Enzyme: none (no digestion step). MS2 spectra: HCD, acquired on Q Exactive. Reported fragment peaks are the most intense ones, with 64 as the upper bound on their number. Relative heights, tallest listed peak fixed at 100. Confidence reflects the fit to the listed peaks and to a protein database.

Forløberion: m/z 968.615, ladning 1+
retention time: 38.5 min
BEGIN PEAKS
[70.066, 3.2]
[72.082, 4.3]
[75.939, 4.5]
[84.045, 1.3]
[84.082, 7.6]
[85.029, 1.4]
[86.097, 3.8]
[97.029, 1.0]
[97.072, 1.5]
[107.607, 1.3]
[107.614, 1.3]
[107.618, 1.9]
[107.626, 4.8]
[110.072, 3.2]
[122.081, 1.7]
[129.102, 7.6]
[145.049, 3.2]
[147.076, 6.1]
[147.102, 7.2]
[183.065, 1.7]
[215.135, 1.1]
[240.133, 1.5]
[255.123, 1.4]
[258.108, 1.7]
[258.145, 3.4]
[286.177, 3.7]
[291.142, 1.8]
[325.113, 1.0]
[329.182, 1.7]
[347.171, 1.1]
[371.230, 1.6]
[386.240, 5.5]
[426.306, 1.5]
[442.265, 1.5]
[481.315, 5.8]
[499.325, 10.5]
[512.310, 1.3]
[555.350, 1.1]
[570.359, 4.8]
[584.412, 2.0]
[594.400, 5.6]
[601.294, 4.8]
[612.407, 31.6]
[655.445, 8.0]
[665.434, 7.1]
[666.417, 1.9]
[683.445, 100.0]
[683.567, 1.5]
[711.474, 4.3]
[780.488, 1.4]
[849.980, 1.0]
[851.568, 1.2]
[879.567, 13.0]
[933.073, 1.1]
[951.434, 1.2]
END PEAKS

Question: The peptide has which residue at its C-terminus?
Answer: A, that is, alanine.

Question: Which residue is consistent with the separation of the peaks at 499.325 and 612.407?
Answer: The gap is 113.082, which matches leucine or isoleucine (L/I), residue mass 113.084.

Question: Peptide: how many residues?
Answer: 9 residues.

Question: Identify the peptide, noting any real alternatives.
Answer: KEKLIAPVA
Certainty: very high, 99%
Alternatives: n/a

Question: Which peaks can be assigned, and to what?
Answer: 70.066 = Imm-P; 72.082 = Imm-V; 84.045 = Imm-E-H2O; 84.082 = Imm-K-NH3; 86.097 = Imm-L/I; 258.145 = b2; 286.177 = y3; 371.230 = EKL internal; 386.240 = b3; 426.306 = KLIA internal; 481.315 = b4-H2O; 499.325 = b4; 584.412 = a5; 594.400 = b5-H2O; 612.407 = b5; 665.434 = b6-H2O; 666.417 = b6-NH3; 683.445 = b6; 711.474 = y7; 780.488 = b7; 851.568 = a8; 879.567 = b8